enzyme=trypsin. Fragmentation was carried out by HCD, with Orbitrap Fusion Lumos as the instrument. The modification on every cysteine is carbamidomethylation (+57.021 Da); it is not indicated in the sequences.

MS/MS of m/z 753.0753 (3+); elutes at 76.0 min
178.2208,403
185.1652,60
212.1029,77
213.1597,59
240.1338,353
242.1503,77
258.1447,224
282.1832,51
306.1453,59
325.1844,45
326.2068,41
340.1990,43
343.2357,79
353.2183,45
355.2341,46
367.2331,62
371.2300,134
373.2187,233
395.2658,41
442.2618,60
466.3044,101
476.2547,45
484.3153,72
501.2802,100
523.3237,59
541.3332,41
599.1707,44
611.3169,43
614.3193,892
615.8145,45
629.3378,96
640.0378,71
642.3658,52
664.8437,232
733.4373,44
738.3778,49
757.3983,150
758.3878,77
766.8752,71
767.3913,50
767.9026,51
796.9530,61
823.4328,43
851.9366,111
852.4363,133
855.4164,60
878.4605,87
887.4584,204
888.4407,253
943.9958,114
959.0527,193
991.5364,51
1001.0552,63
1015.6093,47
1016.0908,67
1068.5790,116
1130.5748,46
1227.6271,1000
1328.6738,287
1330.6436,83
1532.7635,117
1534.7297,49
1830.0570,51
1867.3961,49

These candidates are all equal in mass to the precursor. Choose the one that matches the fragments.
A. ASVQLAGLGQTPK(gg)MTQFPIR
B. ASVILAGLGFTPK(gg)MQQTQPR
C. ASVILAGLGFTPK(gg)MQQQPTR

The peptide is ASVILAGLGFTPK(gg)MQQQPTR (C). Looking at matched b and y ions, we get 1 for A, 19 for B and 21 for C.

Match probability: 0.99
Fragment annotation:
185.1652 → int. VI-CO
213.1597 → int. VI
240.1338 → b3-H2O
242.1503 → int. LAG
258.1447 → b3
306.1453 → int. GFT
340.1990 → int. PK(gg)
343.2357 → a4
353.2183 → b4-H2O
355.2341 → int. ILAG
371.2300 → b4
373.2187 → y3
466.3044 → b5-H2O
484.3153 → b5
501.2802 → y4
611.3169 → y5-H2O
614.3193 → y9(2+)
629.3378 → y5
664.8437 → y10(2+)
738.3778 → y11(2+)
757.3983 → y6
766.8752 → y12(2+)
823.4328 → y13(2+)
851.9366 → y14(2+)
852.4363 → y14(2+) M+1
855.4164 → int. PK(gg)MQQQ
878.4605 → y15-H2O(2+)
887.4584 → y15(2+)
888.4407 → y7
943.9958 → y16(2+)
991.5364 → b18(2+)
1130.5748 → y8
1227.6271 → y9
1328.6738 → y10
1532.7635 → y12